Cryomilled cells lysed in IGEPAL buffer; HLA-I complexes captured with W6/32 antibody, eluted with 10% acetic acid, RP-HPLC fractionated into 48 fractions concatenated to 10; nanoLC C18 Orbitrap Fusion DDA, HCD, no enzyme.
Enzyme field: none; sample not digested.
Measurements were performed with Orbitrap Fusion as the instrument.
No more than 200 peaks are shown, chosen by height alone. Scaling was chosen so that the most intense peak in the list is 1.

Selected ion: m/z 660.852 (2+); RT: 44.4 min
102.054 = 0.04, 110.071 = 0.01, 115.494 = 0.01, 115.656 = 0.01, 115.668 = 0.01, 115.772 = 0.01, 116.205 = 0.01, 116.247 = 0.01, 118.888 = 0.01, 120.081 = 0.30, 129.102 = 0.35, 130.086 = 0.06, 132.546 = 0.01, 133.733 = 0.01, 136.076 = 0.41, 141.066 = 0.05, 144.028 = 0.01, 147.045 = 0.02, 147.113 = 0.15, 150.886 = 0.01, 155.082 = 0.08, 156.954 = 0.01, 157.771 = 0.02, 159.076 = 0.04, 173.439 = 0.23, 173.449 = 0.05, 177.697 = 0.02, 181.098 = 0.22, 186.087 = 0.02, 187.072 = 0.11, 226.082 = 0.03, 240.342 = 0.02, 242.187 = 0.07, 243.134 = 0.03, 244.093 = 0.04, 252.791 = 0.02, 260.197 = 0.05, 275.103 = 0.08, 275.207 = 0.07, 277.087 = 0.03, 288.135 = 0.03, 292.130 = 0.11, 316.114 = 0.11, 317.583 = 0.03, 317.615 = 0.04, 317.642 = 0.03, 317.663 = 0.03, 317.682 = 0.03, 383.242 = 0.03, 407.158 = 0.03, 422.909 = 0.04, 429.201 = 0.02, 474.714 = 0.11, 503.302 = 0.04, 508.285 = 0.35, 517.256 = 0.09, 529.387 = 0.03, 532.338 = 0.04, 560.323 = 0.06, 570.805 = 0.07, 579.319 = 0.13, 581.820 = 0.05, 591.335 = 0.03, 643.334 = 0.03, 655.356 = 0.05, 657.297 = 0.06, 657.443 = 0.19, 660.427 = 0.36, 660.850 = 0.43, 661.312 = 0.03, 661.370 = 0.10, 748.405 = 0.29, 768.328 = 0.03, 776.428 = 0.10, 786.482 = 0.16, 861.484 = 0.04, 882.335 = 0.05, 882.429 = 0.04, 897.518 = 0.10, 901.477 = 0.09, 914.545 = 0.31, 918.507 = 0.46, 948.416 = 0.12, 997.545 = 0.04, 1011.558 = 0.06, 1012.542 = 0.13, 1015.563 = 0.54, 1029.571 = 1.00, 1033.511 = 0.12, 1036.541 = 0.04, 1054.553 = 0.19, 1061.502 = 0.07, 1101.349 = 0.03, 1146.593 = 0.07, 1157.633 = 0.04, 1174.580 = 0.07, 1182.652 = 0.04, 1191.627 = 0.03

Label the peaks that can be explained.
  102.054 immonium E
  129.102 y1-H2O
  130.086 y1-NH3
  136.076 immonium Y
  147.113 y1
  242.187 y2-H2O
  260.197 y2
  275.103 b2-NH3
  292.130 b2
  407.158 b3
  474.714 b7^2
  529.387 y4
  570.805 y9-NH3^2
  579.319 y9^2
  657.443 y5
  660.850 prec^2
  786.482 y6
  897.518 y7-NH3
  914.545 y7
  948.416 b7
  1011.558 y8-H2O
  1012.542 y8-NH3
  1029.571 y8
  1033.511 a8
  1061.502 b8
  1146.593 a9
  1157.633 y9
  1174.580 b9

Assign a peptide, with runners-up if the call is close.
1) YQDQEQRILK (prob. 0.99)

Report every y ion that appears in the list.
y1, y2, y4, y5, y6, y7, y8 and y9.

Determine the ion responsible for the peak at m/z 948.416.
m/z 948.416: b7, the first 7 residues (YQDQEQR), charge 1+.

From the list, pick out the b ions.
b2, b3, b7, b8 and b9.